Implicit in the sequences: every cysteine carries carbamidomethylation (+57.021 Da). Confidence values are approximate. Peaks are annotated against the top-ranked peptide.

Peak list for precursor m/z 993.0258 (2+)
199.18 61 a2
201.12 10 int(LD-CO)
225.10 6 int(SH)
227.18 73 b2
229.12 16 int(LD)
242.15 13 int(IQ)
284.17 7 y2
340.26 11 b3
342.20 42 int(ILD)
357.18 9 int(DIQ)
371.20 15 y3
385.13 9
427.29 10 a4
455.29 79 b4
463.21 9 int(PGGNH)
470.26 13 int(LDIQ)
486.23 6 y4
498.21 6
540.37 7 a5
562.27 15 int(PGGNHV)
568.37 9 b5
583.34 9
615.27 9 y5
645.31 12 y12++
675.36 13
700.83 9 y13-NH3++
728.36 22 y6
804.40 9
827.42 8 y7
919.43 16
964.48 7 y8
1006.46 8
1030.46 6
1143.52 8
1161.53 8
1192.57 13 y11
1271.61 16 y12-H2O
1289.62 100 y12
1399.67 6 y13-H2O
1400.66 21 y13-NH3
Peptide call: IILDIQPGGNHVIEDSHK, probability 0.99
PTMs: none | Calculated monoisotopic mass: 1984.0378 Da | Explained intensity: 87% | Protein: Prolyl endopeptidase-like (PREPL, Q4J6C6) | Species: Homo sapiens | Observed mass: 1984.037 Da

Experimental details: Source species: Homo sapiens. Conditions of this sample: clinical group: histologically normal; time: adult; material: frontal cortex; extract: basic reversed-phase peptide fractionation; method: basic reversed-phase fractionation, LTQ Orbitrap Elite; fraction: 16. Acquired with HCD fragmentation.